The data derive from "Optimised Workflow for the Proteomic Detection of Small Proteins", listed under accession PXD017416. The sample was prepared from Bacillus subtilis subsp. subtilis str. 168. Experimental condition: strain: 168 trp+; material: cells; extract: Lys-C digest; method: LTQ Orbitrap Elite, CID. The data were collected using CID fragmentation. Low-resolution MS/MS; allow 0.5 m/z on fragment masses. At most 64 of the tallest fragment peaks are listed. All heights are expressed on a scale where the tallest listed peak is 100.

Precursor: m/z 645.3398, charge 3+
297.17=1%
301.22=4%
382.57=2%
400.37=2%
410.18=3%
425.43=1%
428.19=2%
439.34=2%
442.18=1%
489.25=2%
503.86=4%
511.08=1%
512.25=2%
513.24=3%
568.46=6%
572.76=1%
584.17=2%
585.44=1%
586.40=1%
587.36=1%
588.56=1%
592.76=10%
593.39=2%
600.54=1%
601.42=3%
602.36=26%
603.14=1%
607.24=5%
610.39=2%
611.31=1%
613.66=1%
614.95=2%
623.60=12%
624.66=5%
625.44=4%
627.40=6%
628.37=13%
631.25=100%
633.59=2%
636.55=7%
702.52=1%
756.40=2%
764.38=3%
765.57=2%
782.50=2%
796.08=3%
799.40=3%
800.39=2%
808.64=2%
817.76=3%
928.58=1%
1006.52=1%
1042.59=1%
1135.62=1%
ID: DIRIEHIEEPK[Carbamyl]TEPGK (0.40); none of these (0.60)
Measured neutral mass: 1932.998 Da
Assignments: y3 (301.22); b7^2 (439.34); b8^2 (503.86); y5-18 (513.24); b9^2 (568.46); y15^3 (607.24); b5 (627.40); b6 (764.38); b6 13C (765.57); y7 (799.40); y7 13C (800.39); b13^2 (817.76)